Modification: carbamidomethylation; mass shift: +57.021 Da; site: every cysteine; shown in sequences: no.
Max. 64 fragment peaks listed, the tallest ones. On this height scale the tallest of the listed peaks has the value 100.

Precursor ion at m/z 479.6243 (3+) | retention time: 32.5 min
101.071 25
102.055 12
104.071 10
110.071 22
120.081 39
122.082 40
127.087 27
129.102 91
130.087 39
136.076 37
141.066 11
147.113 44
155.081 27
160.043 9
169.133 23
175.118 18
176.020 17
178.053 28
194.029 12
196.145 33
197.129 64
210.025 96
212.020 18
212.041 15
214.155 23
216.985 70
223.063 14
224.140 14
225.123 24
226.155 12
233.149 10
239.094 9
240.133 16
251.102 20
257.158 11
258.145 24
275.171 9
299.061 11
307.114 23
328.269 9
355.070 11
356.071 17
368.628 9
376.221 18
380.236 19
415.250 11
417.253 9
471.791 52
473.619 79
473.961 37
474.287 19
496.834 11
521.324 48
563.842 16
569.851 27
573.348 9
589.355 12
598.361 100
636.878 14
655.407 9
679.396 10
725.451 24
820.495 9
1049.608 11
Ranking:
1) QLGPVLRSPLTQK - 99%
Modifications: none
Chemical formula: C64H113N19O18
Monoisotopic mass: 1435.8511 Da
Mass error: -0.0 ppm
Intensity explained: 42%
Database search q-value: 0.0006
Source protein: Helicase MOV-10 (MOV10, Q9HCE1)
Location: 683-695
Organism: Homo sapiens
Precursor neutral mass: 1435.851 Da
Identified fragments:
598.361  y11 2+
129.102  y1-H2O
473.619  precursor-H2O 3+
471.791  y8 2+
521.324  y9 2+
147.113  y1
130.087  y1-NH3
569.851  y10 2+
101.071  a1
258.145  y2-NH3
225.123  b2-NH3
214.155  a2
380.236  y10 3+
376.221  y3
224.140  b2-H2O
636.878  b12-H2O 2+
589.355  y11-H2O 2+
257.158  y2-H2O
415.250  y7 2+
275.171  y2
417.253  b8-H2O 2+

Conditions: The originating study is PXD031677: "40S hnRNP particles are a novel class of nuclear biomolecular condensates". In terms of species, the sample is from Homo sapiens. The protease used was trypsin.